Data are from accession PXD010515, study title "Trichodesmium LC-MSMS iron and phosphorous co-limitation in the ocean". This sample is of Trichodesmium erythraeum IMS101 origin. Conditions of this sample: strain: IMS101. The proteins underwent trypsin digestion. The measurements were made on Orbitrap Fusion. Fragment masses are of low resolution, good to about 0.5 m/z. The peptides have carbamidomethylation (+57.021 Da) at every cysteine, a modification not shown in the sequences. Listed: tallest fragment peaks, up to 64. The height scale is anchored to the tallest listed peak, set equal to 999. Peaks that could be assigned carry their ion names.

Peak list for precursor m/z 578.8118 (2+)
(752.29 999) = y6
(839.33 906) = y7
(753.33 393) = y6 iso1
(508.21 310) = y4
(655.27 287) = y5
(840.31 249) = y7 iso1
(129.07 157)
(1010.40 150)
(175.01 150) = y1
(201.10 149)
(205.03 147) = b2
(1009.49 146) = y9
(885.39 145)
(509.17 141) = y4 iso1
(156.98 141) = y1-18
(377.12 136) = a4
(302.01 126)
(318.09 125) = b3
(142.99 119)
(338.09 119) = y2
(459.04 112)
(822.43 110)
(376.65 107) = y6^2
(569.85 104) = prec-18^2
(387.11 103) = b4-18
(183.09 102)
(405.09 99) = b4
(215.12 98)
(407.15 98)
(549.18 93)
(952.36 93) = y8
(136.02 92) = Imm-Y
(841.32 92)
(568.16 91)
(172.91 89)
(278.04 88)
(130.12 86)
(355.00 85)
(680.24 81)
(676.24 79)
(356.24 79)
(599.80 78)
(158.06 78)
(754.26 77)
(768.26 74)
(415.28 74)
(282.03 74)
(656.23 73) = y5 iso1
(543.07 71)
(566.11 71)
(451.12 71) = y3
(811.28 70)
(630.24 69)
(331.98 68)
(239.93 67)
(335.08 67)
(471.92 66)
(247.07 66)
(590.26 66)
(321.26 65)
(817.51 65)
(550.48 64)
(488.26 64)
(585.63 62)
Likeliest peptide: FGISPFGIYR, high, 99%
Modified residues: none
Theoretical neutral mass: 1155.6077 Da
Share of listed intensity explained: 58%
Bond coverage: 9 of 9
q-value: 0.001
Protein match: Glycosyl hydrolase-like 10 domain-containing protein (Tery_2822, Q110S6)
Residues whose order the peaks leave open: none